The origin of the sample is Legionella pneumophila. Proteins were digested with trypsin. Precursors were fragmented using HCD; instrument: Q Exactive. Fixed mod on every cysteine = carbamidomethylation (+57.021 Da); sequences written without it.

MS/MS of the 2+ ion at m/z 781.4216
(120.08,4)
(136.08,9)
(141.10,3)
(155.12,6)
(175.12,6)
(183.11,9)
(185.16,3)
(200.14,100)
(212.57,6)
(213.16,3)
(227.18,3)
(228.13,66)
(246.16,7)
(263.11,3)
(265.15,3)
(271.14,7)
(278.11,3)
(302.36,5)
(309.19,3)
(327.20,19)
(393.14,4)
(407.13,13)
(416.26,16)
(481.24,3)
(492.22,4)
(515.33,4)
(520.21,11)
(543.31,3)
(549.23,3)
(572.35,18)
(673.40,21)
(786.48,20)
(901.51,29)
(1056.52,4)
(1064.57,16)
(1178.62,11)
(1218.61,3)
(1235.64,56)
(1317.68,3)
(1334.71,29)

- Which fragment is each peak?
  175.12 (y1), 246.16 (y2), 416.26 (y4), 515.33 (y5), 572.35 (y6), 673.40 (y7), 786.48 (y8), 901.51 (y9), 1064.57 (y10), 1178.62 (y11), 1235.64 (y12), 1334.71 (y13), 228.13 (b2), 327.20 (b3), 1218.61 (y12-NH3), 1317.68 (y13-NH3), 309.19 (b3-H2O), 481.24 (b5-NH3), 200.14 (a2), 185.16 (int IV-CO), 213.16 (int IV), 271.14 (int VGN), 278.11 (int NY), 393.14 (int NYD), 136.08 (imm Y)

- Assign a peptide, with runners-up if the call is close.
  NIVGNYDLTGVGIAR, confident, 99%

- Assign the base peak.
  m/z 200.14: a2, the first 2 residues (NI), charge 1+, minus CO.

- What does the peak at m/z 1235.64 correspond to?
  m/z 1235.64, ion y12, the last 12 residues (GNYDLTGVGIAR), charge 1+.